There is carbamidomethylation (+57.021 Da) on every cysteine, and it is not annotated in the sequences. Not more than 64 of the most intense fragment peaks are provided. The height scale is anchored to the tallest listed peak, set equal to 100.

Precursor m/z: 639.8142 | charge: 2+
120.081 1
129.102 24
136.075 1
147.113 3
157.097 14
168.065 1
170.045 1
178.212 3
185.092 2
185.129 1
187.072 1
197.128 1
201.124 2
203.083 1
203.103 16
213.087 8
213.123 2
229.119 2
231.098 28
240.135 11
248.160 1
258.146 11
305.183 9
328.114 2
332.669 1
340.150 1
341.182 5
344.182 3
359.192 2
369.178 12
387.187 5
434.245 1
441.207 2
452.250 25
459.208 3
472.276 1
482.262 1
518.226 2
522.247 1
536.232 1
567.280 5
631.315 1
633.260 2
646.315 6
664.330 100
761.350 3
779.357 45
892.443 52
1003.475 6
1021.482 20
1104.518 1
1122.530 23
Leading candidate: GVTEIDPDFGTK
Estimated probability: 0.99
Molecular formula: C56H87N13O21
Calculated monoisotopic mass: 1277.6139 Da
Share of listed intensity explained: 94%
Bonds covered: 10 of 11
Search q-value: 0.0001
Protein match: Uncharacterized protein C14orf119 isoform X1 (LOC113499090, A0A7E5W3N0)
Residues: 112-123
Species: Trichoplusia ni
Measured neutral mass: 1277.614 Da
Interpreted peaks: 664.330: y_6; 892.443: y_8; 779.357: y_7; 231.098: int. TE; 452.250: y_4; 129.102: a_2; 1122.530: y_10; 1021.482: y_9; 203.103: int. TE-CO; 157.097: b_2; 369.178: b_4-H2O; 258.146: b_3; 240.135: b_3-H2O; 305.183: y_3; 213.087: int. DP; 646.315: y_6-H2O; 1003.475: y_9-H2O; 387.187: b_4; 567.280: y_5; 147.113: y_1; 459.208: int. TEID; 344.182: int. TEI; 761.350: y_7-H2O; 328.114: int. DPD; 201.124: int. VT; 359.192: a_4; 229.119: int. ID; 185.092: int. DP-CO; 518.226: int. PDFGT; 332.669: y_6^2; 482.262: b_5-H2O; 120.081: imm(F); 1104.518: y_10-H2O; 248.160: y_2

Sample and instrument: The study covers Spodoptera frugiperda and Trichoplusia ni. Sample details: strain: High Five; material: cells; extract: tryptic peptides, high pH reversed-phase prefractionated; method: MaxQuant Andromeda peak list, HCD FTMS. Proteins were proteolysed with trypsin. Fragments with a clear isotope pattern were recalculated as singly charged ions.